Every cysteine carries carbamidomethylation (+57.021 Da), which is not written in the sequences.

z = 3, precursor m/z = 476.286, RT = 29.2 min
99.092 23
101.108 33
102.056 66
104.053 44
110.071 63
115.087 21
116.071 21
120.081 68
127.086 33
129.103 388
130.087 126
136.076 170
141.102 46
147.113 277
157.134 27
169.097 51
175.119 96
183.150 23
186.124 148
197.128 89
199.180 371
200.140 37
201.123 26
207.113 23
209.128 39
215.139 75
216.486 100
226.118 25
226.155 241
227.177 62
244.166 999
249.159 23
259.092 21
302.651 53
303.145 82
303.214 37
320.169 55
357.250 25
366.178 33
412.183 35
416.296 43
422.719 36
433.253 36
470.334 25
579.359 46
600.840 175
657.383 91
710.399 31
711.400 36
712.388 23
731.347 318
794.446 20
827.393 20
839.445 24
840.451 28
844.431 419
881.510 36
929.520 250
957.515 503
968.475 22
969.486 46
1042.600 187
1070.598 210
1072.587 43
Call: ILYRPQADLLPK (99%)
Modified residues: none; Elemental formula: C67H111N17O17; Calculated mass: 1425.8344 Da; Backbone bonds with an ion: 7 of 11; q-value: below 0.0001; Source protein: Prohibitin (EmuJ_000738700, A0A068Y4X6); Protein positions: 97-108; Organism: Echinococcus multilocularis; Order taken from the database: Y3-R4, P5-D8
Ions assigned:
244.17 → y2
957.52 → b8
129.10 → y1-18
199.18 → a2
147.11 → y1
929.52 → a8
226.16 → y2-18
1070.60 → b9
1042.60 → a9
600.84 → y10^2+
136.08 → Y immonium
130.09 → y1-17
657.38 → y11^2+
227.18 → b2
320.17 → internal YR
881.51 → y8
433.25 → internal LYR
412.18 → internal PQAD
101.11 → K immonium
226.12 → internal PQ
357.25 → y3
470.33 → y4

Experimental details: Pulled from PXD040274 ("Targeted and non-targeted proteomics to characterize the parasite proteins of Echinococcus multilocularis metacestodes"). Species of origin: Echinococcus multilocularis. Sample details: material: metacestode vesicle tissue; method: nanoLC C18, Q Exactive, data-dependent label-free. Protein cleavage by trypsin. Peptides were fragmented with HCD.